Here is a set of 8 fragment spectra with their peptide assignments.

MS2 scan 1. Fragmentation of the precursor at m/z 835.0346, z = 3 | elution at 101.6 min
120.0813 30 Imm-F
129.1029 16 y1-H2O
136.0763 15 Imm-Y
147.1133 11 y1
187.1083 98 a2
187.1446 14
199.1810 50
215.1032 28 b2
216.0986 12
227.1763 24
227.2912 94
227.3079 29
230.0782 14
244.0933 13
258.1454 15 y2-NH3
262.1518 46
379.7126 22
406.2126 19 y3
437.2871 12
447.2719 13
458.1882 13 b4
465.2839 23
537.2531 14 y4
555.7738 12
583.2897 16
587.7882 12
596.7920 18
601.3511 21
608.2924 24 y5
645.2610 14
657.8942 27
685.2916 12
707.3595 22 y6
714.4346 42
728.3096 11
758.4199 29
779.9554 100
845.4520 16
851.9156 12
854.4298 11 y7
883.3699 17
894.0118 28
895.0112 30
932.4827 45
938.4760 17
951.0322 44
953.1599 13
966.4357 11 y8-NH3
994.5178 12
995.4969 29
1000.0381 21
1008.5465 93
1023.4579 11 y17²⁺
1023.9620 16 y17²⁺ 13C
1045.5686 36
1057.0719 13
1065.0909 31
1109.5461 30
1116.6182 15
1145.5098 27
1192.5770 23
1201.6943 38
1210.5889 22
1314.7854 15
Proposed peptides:
1. DVDQDNDGRIDYNEFVAMMQK: 0.90

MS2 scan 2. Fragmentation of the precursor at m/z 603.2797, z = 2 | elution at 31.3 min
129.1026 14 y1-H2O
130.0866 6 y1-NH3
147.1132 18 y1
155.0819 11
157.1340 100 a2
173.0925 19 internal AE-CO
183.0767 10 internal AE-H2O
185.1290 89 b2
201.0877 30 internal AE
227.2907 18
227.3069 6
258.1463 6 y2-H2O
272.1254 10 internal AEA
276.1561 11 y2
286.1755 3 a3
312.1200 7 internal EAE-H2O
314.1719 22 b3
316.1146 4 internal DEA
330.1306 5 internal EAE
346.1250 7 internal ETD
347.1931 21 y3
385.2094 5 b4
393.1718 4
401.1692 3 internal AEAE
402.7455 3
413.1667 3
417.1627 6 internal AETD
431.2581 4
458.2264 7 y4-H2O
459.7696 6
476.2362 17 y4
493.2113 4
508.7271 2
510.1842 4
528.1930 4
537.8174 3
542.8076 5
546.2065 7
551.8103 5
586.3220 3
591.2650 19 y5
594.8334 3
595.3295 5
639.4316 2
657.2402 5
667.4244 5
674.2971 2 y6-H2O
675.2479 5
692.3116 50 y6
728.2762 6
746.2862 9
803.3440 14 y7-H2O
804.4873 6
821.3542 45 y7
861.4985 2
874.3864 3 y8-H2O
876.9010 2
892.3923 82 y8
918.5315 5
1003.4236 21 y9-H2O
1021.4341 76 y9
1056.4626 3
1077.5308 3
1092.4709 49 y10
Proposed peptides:
1. LAEAETDEAEK: 0.99

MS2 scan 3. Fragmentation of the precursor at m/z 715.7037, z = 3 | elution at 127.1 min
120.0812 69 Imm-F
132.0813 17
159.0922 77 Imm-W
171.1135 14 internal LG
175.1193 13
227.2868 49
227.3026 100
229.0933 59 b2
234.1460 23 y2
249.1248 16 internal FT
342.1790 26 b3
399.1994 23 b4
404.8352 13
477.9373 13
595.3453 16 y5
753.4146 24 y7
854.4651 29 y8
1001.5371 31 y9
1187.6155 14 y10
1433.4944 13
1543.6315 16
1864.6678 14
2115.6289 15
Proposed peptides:
1. NNLGIFTPTWFTSATFLSK: 0.99

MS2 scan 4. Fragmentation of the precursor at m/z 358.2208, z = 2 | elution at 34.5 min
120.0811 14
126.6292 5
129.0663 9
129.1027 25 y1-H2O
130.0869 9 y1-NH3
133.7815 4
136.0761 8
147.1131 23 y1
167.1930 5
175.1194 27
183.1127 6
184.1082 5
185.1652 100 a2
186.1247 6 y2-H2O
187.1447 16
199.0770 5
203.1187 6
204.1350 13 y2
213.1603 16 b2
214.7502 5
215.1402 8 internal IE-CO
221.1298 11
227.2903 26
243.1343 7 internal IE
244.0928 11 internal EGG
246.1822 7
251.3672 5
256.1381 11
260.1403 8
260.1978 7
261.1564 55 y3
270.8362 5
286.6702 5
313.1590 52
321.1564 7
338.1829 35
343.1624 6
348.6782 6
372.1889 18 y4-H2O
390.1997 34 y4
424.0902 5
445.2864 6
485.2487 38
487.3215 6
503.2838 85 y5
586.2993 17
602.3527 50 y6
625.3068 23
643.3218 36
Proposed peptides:
1. LVIEGGK: 0.99

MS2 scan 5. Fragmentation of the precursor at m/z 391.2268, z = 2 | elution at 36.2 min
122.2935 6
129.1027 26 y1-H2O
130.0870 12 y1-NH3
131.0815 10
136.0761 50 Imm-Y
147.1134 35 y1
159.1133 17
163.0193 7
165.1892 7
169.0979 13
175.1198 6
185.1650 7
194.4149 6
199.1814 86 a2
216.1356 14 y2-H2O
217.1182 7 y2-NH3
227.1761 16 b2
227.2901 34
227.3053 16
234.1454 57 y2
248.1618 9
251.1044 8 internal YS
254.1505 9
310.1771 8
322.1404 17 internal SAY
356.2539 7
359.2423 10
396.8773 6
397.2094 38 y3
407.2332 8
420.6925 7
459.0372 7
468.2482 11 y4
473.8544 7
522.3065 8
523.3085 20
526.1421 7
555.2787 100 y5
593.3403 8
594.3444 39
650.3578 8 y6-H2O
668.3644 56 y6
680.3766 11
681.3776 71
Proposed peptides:
1. ILSAYSK: 0.90

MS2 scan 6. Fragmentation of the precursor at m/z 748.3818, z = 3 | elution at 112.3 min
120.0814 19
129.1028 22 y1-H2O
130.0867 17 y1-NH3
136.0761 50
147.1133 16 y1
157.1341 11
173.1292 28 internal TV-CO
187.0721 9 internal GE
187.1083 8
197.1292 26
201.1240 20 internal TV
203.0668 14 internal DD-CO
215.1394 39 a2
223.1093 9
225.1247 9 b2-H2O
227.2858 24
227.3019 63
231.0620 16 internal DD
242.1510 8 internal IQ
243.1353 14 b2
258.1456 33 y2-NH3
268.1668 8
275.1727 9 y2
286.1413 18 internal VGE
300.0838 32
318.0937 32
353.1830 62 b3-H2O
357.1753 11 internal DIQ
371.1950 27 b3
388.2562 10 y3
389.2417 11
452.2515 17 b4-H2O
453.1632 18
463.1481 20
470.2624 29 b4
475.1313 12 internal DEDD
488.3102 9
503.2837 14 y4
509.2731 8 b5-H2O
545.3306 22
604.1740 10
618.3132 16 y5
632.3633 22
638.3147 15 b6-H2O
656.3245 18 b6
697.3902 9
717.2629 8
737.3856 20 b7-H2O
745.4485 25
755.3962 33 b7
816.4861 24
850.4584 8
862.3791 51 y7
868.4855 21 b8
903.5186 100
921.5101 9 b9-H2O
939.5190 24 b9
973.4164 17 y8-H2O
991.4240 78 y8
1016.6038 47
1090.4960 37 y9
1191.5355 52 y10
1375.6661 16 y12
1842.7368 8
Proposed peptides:
1. EIQVGEVIAITVEDEDDIQK: 0.99

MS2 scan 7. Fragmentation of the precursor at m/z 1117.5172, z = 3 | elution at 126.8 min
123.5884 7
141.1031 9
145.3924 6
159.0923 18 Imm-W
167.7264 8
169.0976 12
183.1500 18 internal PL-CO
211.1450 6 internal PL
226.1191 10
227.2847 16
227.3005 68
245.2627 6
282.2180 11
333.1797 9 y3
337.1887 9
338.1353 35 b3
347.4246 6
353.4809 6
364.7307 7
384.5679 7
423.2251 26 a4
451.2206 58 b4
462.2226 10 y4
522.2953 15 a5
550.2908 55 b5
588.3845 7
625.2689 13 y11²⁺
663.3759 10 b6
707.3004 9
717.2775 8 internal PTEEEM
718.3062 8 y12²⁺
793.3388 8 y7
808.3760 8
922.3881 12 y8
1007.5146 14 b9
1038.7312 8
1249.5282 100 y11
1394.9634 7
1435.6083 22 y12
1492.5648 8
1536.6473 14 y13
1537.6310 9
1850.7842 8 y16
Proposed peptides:
1. [Gln->pyro-Glu]-QEPLVIENTPDPLAGEQTWPTEEEMAEADK: 0.90

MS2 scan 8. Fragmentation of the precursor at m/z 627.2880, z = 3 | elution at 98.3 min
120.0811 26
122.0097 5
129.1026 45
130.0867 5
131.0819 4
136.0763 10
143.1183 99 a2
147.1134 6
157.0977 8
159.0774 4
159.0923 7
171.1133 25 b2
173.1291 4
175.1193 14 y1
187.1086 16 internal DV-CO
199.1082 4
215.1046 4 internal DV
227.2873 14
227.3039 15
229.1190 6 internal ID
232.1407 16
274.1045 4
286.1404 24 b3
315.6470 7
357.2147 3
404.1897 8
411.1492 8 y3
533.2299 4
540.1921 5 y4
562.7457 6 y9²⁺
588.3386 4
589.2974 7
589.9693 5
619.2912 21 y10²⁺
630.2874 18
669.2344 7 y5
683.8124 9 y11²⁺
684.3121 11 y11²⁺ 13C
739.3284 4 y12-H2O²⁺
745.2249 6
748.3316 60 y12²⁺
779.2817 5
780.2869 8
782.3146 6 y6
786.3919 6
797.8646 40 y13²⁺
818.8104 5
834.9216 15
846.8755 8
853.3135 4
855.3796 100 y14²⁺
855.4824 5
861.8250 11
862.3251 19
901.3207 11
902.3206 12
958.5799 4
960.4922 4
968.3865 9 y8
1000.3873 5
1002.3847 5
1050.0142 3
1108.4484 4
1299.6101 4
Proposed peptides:
1. GIDVEEIRGEIEESC[Methylthio]R: 0.99

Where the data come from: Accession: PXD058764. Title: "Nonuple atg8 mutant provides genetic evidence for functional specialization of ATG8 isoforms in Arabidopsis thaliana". This one is from Arabidopsis thaliana. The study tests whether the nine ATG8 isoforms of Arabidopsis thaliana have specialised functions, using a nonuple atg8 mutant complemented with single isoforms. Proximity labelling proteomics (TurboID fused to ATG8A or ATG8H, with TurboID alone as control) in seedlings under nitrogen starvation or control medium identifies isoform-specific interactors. Experimental condition: strain: Col-0; material: seedlings, 7-day-old; extract: streptavidin pull-down of biotinylated proteins, on-bead trypsin digest. Proteins were subjected to digestion with trypsin. Instrument: Orbitrap Exploris 480 (fragmentation by HCD).